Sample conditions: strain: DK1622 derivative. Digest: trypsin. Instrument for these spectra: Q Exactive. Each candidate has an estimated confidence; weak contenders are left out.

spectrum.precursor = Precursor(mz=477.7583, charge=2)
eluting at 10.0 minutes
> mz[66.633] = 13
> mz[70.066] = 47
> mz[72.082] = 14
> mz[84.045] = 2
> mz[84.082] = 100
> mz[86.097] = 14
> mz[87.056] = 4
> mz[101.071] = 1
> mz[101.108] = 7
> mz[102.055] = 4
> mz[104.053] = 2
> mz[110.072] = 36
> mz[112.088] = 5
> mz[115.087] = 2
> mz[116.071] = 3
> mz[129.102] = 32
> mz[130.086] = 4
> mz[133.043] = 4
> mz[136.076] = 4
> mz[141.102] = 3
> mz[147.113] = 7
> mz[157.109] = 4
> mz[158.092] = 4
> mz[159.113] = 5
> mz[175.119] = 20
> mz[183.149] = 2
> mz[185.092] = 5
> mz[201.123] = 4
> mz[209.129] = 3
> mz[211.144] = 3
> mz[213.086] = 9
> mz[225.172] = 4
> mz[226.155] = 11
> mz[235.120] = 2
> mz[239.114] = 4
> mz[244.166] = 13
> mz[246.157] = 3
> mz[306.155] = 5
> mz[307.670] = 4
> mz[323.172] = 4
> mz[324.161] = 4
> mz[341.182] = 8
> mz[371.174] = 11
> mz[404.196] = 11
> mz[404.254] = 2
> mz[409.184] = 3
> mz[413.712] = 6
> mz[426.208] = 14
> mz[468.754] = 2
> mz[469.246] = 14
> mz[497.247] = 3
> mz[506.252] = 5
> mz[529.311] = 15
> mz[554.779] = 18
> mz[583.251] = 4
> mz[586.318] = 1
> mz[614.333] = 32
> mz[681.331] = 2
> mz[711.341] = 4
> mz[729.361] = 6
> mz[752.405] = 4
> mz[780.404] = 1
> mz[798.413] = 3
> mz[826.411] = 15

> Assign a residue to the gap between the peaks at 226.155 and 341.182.
A gap of 115.027 fits aspartate (D), residue mass 115.027.

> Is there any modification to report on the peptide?
Yes, it has carbamidomethylation on C6.

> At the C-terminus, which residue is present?
That is lysine (K).

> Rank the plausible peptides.
#1 KPDPIC(+57.02)PK (0.99)

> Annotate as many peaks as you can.
70.066: imm(P)
84.082: imm(K-NH3)
86.097: imm(L/I)
101.108: a(1)
129.102: y(1)-H2O
130.086: y(1)-NH3
133.043: imm(C(cam))
147.113: y(1)
209.129: b(2)-NH3
226.155: b(2)
244.166: y(2)
307.670: y(5)++
323.172: b(3)-H2O
341.182: b(3)
371.174: int(PIC(+57.02))
404.196: y(3)
413.712: y(7)++
468.754: p-H2O++
469.246: p-NH3++
583.251: int(PDPIC(+57.02))
614.333: y(5)
729.361: y(6)
826.411: y(7)

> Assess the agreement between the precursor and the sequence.
Calc. m/z 477.7575, error +1.7 ppm.

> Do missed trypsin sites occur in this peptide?
Missed sites: 0.

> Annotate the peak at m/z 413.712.
m/z 413.712 corresponds to y(7)++, i.e. the last 7 residues (PDPICPK), charge 2+.

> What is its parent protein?
Conserved domain protein (MXAN_5724, Q1D0G1), residues 24 to 31.